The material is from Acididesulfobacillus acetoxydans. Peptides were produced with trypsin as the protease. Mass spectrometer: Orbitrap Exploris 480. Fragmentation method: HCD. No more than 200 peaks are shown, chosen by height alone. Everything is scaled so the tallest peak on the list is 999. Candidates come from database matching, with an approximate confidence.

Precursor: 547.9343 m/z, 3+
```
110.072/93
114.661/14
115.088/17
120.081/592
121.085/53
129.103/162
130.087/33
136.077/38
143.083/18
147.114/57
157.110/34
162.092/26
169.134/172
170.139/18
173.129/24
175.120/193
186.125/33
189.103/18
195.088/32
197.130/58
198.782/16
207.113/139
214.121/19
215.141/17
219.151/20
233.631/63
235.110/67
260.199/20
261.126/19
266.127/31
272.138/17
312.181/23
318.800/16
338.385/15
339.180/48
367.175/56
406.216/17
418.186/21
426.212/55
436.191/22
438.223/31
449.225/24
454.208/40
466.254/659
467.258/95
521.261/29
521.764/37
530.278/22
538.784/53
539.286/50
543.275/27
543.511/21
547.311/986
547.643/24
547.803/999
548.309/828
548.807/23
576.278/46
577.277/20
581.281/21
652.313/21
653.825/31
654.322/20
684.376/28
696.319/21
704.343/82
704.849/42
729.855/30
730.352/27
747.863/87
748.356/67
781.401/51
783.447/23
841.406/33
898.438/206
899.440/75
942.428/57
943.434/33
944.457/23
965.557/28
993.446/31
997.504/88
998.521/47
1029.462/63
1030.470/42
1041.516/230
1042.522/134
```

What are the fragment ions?
mz,ion
175.120,y1
312.181,y2
466.254,y4
233.631,y4(2+)
581.281,y5
781.401,y7
944.457,y8
1041.516,y9
521.261,y9(2+)
653.825,y12(2+)
704.343,y13(2+)
747.863,y14(2+)
235.110,b2
157.110,y1-18
449.225,y4-17
207.113,a2
195.088,internal GH
261.126,internal PY
266.127,internal AGH
367.175,internal TAGH
110.072,H immonium
120.081,F immonium
136.077,Y immonium
121.085,F immonium M+1
467.258,y4 M+1
521.764,y9(2+) M+1
654.322,y12(2+) M+1
704.849,y13(2+) M+1
1042.522,y9 M+1

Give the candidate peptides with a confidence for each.
FSTAGHPYSLDPGHR
Reliability: 0.99

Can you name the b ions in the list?
b2.

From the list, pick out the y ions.
y1, y2, y4, y5, y7, y8, y9, y12, y13 and y14.

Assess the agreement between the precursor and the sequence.
Expected m/z 547.9305; deviation +7.0 ppm.

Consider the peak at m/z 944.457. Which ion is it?
The ion y8 accounts for m/z 944.457: the last 8 residues (YSLDPGHR), charge 1+.